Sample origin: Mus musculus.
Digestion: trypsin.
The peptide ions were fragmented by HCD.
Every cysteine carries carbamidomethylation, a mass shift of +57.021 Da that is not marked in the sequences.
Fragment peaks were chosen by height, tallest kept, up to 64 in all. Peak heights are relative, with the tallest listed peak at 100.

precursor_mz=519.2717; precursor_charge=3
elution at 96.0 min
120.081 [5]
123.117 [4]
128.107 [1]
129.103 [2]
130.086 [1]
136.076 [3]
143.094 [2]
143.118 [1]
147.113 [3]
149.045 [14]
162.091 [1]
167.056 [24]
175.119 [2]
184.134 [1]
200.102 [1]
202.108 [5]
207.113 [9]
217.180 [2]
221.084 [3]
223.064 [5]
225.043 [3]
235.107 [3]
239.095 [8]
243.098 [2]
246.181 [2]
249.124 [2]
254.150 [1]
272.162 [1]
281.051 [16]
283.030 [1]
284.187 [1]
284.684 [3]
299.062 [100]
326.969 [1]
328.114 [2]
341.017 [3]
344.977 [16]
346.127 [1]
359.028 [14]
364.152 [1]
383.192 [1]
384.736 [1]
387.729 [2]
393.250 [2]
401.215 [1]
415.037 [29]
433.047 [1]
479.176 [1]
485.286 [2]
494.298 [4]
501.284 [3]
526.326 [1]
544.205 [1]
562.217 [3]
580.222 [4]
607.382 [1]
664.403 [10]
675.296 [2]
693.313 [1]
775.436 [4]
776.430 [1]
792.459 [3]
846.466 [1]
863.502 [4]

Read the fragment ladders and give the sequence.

With m/z 519.2717 and charge 3+, the precursor has a neutral mass of 1554.793 Da.

y series, C-terminal residue first, counted from water plus a proton (19.018):
y1 147.113: +128.095 = K
y2 246.181: +99.068 = V
y3 393.250: +147.069 = F
y4 494.298: +101.048 = T
y5 607.382: +113.084 = L/I
y6 664.403: +57.021 = G
y7 792.459: +128.056 = Q
y8 863.502: +71.043 = A
Going from the last y ion to the whole peptide (MH+): 692.30 = an unresolved gap

b series | from N-terminus | start H+ (1.007):
b2 235.107: +234.100 = possibly A + Y, or F + S, or H + P (order not shown)
b3 364.152: +129.045 = E
b4 479.176: +115.024 = D
b5 580.222: +101.046 = T
b6 693.313: +113.091 = L/I

From these steps alone: <234.100>EDTLAQGLTFVK. Each L may be isoleucine.

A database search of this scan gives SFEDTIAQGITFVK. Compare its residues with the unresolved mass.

- SF: calculated 234.100, observed 234.100
Peptide mass: 1554.793 Da (calculated).

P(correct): 0.99
Explained peaks: 120.081 imm F | 129.103 y1-H2O+ | 130.086 y1-NH3+ | 147.113 y1+ | 207.113 a2+ | 235.107 b2+ | 246.181 y2+ | 364.152 b3+ | 387.729 y7-H2O++ | 393.250 y3+ | 479.176 b4+ | 494.298 y4+ | 562.217 b5-H2O+ | 580.222 b5+ | 607.382 y5+ | 664.403 y6+ | 675.296 b6-H2O+ | 693.313 b6+ | 775.436 y7-NH3+ | 792.459 y7+ | 846.466 y8-NH3+ | 863.502 y8+